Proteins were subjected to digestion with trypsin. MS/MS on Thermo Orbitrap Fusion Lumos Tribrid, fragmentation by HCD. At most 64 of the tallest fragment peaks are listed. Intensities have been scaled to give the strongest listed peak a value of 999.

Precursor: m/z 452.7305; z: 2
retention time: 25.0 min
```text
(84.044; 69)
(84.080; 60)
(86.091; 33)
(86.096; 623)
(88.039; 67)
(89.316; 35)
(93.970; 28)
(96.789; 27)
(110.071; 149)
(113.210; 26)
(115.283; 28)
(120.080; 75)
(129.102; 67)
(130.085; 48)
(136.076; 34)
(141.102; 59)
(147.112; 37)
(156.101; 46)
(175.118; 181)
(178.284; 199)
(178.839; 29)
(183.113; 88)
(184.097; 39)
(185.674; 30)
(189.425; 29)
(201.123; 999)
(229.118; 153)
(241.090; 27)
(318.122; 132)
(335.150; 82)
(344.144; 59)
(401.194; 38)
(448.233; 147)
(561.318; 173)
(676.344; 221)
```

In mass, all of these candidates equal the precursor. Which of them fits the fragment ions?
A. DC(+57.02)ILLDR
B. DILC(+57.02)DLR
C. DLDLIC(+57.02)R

Result: C, DLDLIC(+57.02)R. Matched b and y ion counts: 1 for A, 3 for B and 7 for C.

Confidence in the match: near certain
Assigned peaks:
- y(1), 175.118
- y(2), 335.150
- y(3), 448.233
- y(4), 561.318
- y(5), 676.344
- b(2), 229.118
- b(3), 344.144
- y(2)-NH3, 318.122
- a(1), 88.039
- a(2), 201.123
- immonium L/I, 86.096